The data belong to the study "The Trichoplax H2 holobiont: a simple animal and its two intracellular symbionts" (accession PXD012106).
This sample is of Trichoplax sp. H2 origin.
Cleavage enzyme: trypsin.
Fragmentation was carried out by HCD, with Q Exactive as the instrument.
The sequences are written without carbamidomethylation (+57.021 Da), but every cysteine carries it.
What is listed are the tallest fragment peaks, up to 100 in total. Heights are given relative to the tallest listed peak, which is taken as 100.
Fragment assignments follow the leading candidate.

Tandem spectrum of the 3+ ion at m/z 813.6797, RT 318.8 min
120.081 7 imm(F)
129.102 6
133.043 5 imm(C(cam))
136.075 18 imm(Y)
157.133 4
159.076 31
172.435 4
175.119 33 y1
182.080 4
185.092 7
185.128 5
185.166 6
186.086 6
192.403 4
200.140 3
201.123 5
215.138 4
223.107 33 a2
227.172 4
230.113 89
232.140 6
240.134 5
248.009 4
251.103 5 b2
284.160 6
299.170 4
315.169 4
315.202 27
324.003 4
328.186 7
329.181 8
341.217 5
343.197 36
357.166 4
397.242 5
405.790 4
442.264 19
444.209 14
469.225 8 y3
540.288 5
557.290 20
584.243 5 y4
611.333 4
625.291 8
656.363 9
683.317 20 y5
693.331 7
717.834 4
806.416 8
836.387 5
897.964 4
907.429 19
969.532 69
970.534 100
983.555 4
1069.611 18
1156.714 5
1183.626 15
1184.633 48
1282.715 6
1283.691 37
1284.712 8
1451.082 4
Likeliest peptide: SYDATTHFETTCNDIVDMYR
Chance of being right: 90%
Elemental formula: C103H151N27O38S2
Calculated mass: 2438.0155 Da
Explained intensity: 15%
Cleavages seen: 5 of 19
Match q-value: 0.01
Source protein: Rab GDP dissociation inhibitor (TRIADDRAFT_35792, B3RUT3)
Residues whose order the peaks leave open: S1-Y2, D3-I15, M18-Y19
Further peaks fit a co-eluting peptide: TGAIVDVPVGEELLGR, 2+, precursor 812.95. Ions: 159.076 [b2], 230.113 [b3], 232.140 [y2], 343.197 [b4], 442.264 [b5], 557.290 [b6], 656.363 [b7], 969.532 [y9], 1183.626 [y11]